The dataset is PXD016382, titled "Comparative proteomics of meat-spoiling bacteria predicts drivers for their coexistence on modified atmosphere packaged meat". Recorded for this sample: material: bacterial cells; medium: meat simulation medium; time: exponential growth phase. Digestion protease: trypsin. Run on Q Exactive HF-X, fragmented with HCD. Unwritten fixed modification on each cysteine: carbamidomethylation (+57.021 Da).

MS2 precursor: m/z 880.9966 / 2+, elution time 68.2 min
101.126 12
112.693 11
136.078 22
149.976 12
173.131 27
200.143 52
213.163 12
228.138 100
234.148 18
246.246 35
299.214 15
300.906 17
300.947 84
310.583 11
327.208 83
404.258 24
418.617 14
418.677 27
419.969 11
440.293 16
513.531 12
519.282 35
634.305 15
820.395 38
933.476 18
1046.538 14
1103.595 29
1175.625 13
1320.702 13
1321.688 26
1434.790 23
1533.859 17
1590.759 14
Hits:
1) NIVIFAGLLWDN(+0.98)GISK (0.99)
Modifications: deamidation on N12 | Calculated mass: 1759.9509 Da | Precursor mass error: +15.8 ppm | Intensity explained: 60% | Bonds covered: 10 of 15 | Observed mass: 1759.979 Da | Order not shown by the fragments: N1-I2, F5-A6, G7-L8, G13-I14, S15-K16
Labelled peaks: {"200.143": "a2+", "213.163": "IV internal", "228.138": "b2+", "234.148": "y2+", "299.214": "a3+", "327.208": "b3+", "404.258": "y4+", "440.293": "b4+", "519.282": "y5+", "634.305": "y6+", "820.395": "y7+", "933.476": "y8+", "1103.595": "y10+", "1321.688": "y12+", "1434.790": "y13+", "1533.859": "y14+"}